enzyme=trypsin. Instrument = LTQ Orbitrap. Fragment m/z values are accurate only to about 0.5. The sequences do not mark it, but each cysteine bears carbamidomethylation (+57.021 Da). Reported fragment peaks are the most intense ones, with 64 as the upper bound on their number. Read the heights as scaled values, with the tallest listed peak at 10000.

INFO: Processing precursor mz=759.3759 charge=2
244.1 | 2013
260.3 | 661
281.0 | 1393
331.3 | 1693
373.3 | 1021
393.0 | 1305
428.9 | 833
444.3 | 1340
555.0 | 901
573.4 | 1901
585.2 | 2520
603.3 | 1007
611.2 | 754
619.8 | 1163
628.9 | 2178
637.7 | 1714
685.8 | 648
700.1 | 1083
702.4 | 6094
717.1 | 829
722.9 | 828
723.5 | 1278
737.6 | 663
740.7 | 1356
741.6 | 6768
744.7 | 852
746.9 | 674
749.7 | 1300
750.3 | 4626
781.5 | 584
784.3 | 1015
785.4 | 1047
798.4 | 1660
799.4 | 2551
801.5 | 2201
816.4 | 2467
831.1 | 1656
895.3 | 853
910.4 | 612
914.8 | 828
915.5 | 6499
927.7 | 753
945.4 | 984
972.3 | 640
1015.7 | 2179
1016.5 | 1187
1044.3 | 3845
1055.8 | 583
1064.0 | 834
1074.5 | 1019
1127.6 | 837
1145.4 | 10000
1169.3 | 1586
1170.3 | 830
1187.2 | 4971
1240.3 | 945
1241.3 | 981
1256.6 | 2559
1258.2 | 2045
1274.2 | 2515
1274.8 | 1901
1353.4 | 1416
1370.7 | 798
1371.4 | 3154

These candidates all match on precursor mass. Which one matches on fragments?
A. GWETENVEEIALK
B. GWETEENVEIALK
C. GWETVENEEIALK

Option A. How many b and y ions does each candidate match? 21 for A, 17 for B and 17 for C.

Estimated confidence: firm, 99%
What each peak is:
244.1  b2
260.3  y2
331.3  y3
373.3  b3
444.3  y4
573.4  y5
585.2  b5-H2O
603.3  b5
637.7  y11(2+)
700.1  b6-NH3
702.4  y6
717.1  b6
750.3  precursor-H2O(2+)
784.3  y7-NH3
798.4  b7-H2O
799.4  b7-NH3
801.5  y7
816.4  b7
915.5  y8
945.4  b8
1044.3  y9
1074.5  b9
1127.6  y10-H2O
1145.4  y10
1169.3  b10-H2O
1170.3  b10-H2O isotope
1256.6  y11-H2O
1274.8  y11
1371.4  b12